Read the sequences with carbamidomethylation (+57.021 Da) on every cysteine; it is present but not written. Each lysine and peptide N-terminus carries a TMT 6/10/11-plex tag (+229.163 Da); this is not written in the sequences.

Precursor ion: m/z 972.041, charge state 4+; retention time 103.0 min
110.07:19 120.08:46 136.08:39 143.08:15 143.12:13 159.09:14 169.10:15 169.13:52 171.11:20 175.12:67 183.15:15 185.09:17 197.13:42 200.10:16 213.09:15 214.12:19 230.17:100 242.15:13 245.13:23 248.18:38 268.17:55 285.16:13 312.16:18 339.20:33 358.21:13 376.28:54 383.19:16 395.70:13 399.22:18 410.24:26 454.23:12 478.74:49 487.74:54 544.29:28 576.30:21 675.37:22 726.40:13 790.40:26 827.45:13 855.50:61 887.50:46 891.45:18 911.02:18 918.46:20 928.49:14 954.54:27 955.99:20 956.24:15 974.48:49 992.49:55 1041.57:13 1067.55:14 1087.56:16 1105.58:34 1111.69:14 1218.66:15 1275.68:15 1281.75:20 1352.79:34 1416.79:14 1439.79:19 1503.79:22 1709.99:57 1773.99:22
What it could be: {"AM(+15.99)QVDTTILGLDPVAAAAQPFIASM(+15.99)GIYVFKR": "fairly high, 90%"}
Mods: oxidation on M2 and oxidation on M25
Formula: C171[13C]8H288N40[15N]2O49S2
Matched intensity: 63%
Bond coverage: 13 of 31
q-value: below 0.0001
Protein's organism: Synechococcus elongatus
Order taken from the database: A1-Q3, L11-D12, P13-Q19, P20-I22, A23-M25, G26-K31
Peak assignments:
| m/z | ion |
|---|---|
| 175.12 | y1 |
| 1111.69 | y7 |
| 1416.79 | y10 |
| 1773.99 | y13 |
| 887.50 | y13²⁺ |
| 576.30 | b3 |
| 675.37 | b4 |
| 790.40 | b5 |
| 891.45 | b6 |
| 992.49 | b7 |
| 1105.58 | b8 |
| 1218.66 | b9 |
| 1275.68 | b10 |
| 1503.79 | b12 |
| 1281.75 | y9-CH4SO |
| 1352.79 | y10-CH4SO |
| 1709.99 | y13-CH4SO |
| 855.50 | y13-CH4SO²⁺ |
| 726.40 | b5-CH4SO |
| 827.45 | b6-CH4SO |
| 928.49 | b7-CH4SO |
| 974.48 | b7-H2O |
| 1041.57 | b8-CH4SO |
| 1087.56 | b8-H2O |
| 1439.79 | b12-CH4SO |
| 214.12 | int(AAA) |
| 242.15 | int(VAA) |
| 268.17 | int(PVA) |
| 285.16 | int(AAAA) |
| 312.16 | int(DPV) |
| 339.20 | int(PVAA) |
| 358.21 | int(PFI) |
| 383.19 | int(GLDP) |
| 399.22 | int(LGLD) |
| 410.24 | int(PVAAA) |
| 120.08 | Imm-F |
| 136.08 | Imm-Y |
| 230.17 | cleaved tag |

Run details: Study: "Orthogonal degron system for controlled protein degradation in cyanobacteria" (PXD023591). The sample was prepared from Synechococcus elongatus PCC 7942 = FACHB-805. Recorded for this sample: strain: PCC 7942; method: TMT labelling, nanoLC-MS/MS Q Exactive HF-X, HCD DDA; mixed conditions: uninduced, 2 h induced, 4 h induced degron system (3 replicates each). Peptides were produced with trypsin as the protease.